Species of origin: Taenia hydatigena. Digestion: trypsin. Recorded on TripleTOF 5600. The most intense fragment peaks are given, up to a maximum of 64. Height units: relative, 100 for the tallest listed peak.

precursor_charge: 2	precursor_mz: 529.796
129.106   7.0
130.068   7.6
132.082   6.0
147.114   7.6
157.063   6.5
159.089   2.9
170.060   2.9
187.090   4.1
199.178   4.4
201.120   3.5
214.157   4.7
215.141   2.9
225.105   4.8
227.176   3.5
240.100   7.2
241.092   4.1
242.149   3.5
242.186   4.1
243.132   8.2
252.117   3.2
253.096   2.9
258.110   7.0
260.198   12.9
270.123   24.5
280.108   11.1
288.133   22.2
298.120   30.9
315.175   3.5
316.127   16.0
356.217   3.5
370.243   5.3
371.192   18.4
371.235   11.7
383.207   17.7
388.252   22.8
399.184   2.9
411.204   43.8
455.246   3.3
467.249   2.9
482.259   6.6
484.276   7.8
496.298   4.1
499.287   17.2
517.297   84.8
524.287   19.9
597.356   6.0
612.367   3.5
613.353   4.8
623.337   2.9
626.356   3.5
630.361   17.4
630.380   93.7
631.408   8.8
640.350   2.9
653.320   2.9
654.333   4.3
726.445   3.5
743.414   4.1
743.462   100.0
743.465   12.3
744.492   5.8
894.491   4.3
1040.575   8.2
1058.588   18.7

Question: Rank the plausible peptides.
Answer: EWLLEQLK, probability 99%

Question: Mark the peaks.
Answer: y1 at 147.11 | immonium W at 159.09 | int(LL-CO) at 199.18 | int(LL) at 227.18 | int(QL) at 242.15 | y2-H2O at 242.19 | int(LE) at 243.13 | int(EQ) at 258.11 | y2 at 260.20 | a2 at 288.13 | b2-H2O at 298.12 | b2 at 316.13 | int(LLE) at 356.22 | y3-H2O at 370.24 | int(LEQ) at 371.19 | y3-NH3 at 371.24 | y3 at 388.25 | b3-H2O at 411.20 | int(LLEQ) at 484.28 | y4-H2O at 499.29 | y4 at 517.30 | b4-H2O at 524.29 | y5-H2O at 612.37 | y5-NH3 at 613.35 | y5 at 630.38 | b5-H2O at 653.32 | y6-NH3 at 726.45 | y6 at 743.47 | p at 1058.59

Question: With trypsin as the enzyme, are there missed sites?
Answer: No.

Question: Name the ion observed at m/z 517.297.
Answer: You are looking at y4 at m/z 517.297, which corresponds to the last 4 residues (EQLK), charge 1+.